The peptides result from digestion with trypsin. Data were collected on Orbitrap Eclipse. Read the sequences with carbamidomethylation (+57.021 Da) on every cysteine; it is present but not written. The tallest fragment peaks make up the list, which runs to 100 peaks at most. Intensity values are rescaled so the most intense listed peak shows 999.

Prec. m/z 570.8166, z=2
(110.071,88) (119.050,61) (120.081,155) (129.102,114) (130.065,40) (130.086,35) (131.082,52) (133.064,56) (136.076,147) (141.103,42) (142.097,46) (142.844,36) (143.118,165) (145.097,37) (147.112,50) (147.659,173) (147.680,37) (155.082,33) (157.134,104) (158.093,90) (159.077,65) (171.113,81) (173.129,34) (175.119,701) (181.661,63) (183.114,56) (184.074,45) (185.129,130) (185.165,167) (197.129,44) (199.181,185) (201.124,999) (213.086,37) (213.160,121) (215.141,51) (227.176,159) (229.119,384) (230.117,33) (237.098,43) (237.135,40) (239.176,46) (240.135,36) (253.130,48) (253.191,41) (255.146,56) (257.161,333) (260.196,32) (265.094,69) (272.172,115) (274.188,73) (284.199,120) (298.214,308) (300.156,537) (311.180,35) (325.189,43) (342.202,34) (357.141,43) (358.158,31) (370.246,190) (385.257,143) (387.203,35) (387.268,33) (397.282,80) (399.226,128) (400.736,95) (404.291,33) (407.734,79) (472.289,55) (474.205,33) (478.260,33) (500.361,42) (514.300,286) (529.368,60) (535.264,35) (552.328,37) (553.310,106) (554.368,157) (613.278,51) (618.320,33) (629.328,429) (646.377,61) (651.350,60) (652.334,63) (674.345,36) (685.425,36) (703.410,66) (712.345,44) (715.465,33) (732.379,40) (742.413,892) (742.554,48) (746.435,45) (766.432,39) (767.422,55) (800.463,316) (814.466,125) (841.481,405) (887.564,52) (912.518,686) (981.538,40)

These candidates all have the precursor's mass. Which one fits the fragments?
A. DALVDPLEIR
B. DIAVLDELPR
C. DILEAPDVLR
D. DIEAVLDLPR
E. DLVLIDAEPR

B, which is DIAVLDELPR.

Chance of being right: 0.99
Fragment annotation:
mz,ion
143.118,internal AV-CO
157.134,internal IA-CO
158.093,y1-NH3
171.113,internal AV
175.119,y1
185.129,internal IA
185.165,internal VL-CO
201.124,a2
213.160,internal VL
229.119,b2
255.146,y2-NH3
272.172,y2
284.199,internal IAV
300.156,b3
385.257,y3
397.282,internal IAVL
399.226,b4
514.300,y4
629.328,y5
742.413,y6
841.481,y7
912.518,y8